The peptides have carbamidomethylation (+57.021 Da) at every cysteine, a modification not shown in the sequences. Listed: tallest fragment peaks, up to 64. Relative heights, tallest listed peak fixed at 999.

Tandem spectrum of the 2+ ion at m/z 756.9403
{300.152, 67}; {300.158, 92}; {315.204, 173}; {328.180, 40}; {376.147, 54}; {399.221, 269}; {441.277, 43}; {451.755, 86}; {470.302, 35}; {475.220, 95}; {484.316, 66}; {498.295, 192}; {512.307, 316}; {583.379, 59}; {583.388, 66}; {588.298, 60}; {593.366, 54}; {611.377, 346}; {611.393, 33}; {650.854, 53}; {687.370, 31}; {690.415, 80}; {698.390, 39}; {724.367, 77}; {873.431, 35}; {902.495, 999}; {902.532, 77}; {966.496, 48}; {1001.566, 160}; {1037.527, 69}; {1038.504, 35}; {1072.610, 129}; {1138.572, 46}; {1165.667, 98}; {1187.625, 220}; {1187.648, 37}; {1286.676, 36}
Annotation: {"902.50": "y8", "611.38": "b6", "512.31": "b5", "399.22": "VIDA internal", "1187.63": "y11", "315.20": "y3", "1001.57": "y9", "1072.61": "y10", "475.22": "VPDY internal", "300.16": "IDA internal", "451.76": "y8²⁺", "690.42": "y6", "484.32": "a5", "583.38": "a6", "593.37": "b6-H2O", "376.15": "PDY internal", "650.85": "y12²⁺", "441.28": "b4"}
Assignment: LVIDAVPDYVIPAK
Certainty: 99%
Other contenders: none found
Theoretical neutral mass: 1511.8599 Da
Precursor error: +4.0 ppm
Share of listed intensity explained: 75%
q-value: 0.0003
Neutral mass: 1511.866 Da

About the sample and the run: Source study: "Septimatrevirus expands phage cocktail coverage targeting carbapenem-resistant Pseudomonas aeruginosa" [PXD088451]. enzyme=trypsin. Note that the instrument was timsTOF HT.